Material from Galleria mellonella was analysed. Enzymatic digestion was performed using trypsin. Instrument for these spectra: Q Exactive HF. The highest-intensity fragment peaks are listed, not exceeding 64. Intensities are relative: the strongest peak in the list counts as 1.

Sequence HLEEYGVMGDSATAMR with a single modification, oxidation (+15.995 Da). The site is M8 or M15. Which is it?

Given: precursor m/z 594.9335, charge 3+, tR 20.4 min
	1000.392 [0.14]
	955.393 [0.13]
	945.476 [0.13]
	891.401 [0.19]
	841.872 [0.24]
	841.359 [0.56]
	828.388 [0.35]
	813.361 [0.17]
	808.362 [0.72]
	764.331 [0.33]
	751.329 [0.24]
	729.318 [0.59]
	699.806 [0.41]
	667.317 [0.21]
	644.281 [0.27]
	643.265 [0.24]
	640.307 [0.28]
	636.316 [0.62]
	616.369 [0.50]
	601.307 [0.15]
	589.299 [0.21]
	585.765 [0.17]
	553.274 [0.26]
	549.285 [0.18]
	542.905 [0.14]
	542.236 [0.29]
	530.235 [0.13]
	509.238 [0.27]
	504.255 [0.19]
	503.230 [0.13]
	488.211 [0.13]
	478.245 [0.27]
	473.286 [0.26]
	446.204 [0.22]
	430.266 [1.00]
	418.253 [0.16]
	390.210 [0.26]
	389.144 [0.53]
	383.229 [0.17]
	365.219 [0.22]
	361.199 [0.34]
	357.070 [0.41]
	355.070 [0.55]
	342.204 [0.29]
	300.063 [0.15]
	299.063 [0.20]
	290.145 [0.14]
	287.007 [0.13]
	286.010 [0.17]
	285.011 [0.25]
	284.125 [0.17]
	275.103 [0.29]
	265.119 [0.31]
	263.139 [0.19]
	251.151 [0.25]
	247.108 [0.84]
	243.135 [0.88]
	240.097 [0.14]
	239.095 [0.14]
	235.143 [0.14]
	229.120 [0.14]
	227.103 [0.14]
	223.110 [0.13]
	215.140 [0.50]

Localized to M8: HLEEYGVM[+15.9949]GDSATAMR. The evidence from y4 at 478.245, y6 at 636.316 and y8 at 808.362 fits M8 and not M15.

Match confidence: firm, 99%
What each peak is:
y8	808.362
y6	636.316
b6	729.318
b7	828.388
y4	478.245
b12-H2O++	644.281
b4	509.238
b2	251.151
y7	751.329
y9-CH4SO	891.401
y5	549.285
b8++	488.211
y9	955.393